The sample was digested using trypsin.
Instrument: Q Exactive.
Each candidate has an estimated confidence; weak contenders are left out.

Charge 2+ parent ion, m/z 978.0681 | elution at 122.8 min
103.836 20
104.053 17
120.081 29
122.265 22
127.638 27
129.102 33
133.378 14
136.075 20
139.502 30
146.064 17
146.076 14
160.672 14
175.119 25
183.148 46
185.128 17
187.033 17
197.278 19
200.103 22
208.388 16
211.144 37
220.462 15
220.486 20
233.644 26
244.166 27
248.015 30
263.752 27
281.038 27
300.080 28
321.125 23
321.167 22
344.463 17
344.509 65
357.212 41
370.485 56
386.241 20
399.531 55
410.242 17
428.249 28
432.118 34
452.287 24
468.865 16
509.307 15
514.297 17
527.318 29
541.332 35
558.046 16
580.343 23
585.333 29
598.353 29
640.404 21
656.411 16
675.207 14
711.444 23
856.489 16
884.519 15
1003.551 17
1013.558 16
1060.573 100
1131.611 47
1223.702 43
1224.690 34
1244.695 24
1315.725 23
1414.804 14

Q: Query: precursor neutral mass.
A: 1954.122 Da, from (m/z − 1.00728) × 2.

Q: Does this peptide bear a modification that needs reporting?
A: No reportable modification.

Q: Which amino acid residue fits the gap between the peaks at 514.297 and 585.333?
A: The gap comes to 71.036. The residue that fits is alanine (A), residue mass 71.037.

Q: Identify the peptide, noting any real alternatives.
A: {"TAIAIAVALAGFATVAQAAPK": "very strong"}

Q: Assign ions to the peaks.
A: 120.08 is imm(F) | 129.10 is y_1-H2O | 244.17 is y_2 | 357.21 is b_4 | 386.24 is y_4 | 452.29 is b_5-H2O | 514.30 is y_5 | 541.33 is b_6 | 585.33 is y_6 | 640.40 is b_7 | 711.44 is b_8 | 856.49 is y_9 | 1003.55 is y_10 | 1060.57 is y_11 | 1131.61 is y_12 | 1244.70 is y_13 | 1315.73 is y_14 | 1414.80 is y_15

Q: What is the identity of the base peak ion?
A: Identity of m/z 1060.573: y_11 - the last 11 residues (GFATVAQAAPK), charge 1+.

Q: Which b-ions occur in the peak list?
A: b4, b6, b7 and b8.

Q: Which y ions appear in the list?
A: y2, y4, y5, y6, y9, y10, y11, y12, y13, y14 and y15.